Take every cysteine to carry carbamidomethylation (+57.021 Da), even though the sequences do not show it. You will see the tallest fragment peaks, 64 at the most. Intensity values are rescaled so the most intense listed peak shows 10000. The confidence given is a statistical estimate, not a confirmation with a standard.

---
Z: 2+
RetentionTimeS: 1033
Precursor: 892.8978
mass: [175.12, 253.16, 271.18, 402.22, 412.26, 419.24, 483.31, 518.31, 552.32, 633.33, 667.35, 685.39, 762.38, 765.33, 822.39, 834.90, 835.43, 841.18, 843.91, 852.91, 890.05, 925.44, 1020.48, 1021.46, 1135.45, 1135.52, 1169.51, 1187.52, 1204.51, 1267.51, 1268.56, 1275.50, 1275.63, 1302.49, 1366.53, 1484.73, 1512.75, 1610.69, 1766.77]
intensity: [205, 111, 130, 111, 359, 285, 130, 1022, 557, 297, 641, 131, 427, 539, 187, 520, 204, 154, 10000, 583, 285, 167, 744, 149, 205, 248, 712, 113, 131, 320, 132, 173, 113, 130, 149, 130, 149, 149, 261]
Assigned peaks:
y1: 175.12
y3: 419.24
y4: 518.31
y5: 633.33
y6: 762.38
y8: 1020.48
y10: 1302.49
b4: 412.26
b5: 483.31
b7: 765.33
b12: 1366.53
b14: 1610.69
y2-NH3: 271.18
y3-NH3: 402.22
y10-H3PO4: 1204.51
b6-H3PO4: 552.32
b7-H3PO4: 667.35
b9-H3PO4: 925.44
b10-NH3: 1135.45
b11-H3PO4: 1169.51
b12-H3PO4: 1268.56
precursor-H3PO4²⁺: 843.91
Shortlist:
1) AALRAS[Phospho]DEEEDVMLR (99%)
Chemical formula: C69H118N21O30PS
Calculated mass: 1783.7812 Da
Error: -0.1 ppm
Matched intensity: 82%
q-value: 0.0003
Order not fixed by the main ion series: A1-R4, S6-D7, M13-L14

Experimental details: Recorded for this sample: organism: Hordeum vulgare; material: seed embryo; extract: phosphopeptide enrichment (HAMMOC). Digest: trypsin. Instrument | TripleTOF 5600.